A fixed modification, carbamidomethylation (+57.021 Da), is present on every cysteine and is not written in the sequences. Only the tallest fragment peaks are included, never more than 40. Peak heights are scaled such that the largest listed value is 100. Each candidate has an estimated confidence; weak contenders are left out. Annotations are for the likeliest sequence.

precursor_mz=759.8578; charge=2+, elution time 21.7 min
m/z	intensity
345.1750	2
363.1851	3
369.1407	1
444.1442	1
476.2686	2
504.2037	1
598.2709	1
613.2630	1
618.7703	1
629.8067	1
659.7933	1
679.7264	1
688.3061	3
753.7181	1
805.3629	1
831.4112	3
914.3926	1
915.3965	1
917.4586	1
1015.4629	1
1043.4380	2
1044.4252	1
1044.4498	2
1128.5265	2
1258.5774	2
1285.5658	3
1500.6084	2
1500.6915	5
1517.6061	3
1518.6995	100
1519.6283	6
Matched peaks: y3 (363.1851), y4 (476.2686), y7 (831.4112), b3 (369.1407), b5 (688.3061), b7 (914.3926), b8 (1043.4380), b10 (1285.5658), y3-H2O (345.1750), parent (1518.6995), b7 M+1 (915.3965), b8 M+1 (1044.4498)
Sequence: (pyro)-QEQYRPEEIESK
Probability: 90%
Monoisotopic mass: 1517.6998 Da
Explained intensity: 78%
Bonds covered: 6 of 11
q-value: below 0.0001
Species: Escherichia coli
Observed mass: 1517.701 Da
Residues whose order the peaks leave open: Q1-Q3, Y4-R5, P6-E7, S11-K12

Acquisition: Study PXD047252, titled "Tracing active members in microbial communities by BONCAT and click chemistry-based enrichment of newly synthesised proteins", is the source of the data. The study covers Saccharomyces cerevisiae and Escherichia coli str. K-12 substr. W3110. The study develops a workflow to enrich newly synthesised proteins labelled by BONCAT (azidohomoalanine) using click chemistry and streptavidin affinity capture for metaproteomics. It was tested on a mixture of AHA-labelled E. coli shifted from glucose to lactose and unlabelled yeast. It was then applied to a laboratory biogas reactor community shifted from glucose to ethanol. Protease used: trypsin. Which instrument? Bruker Daltonics timsTOF series.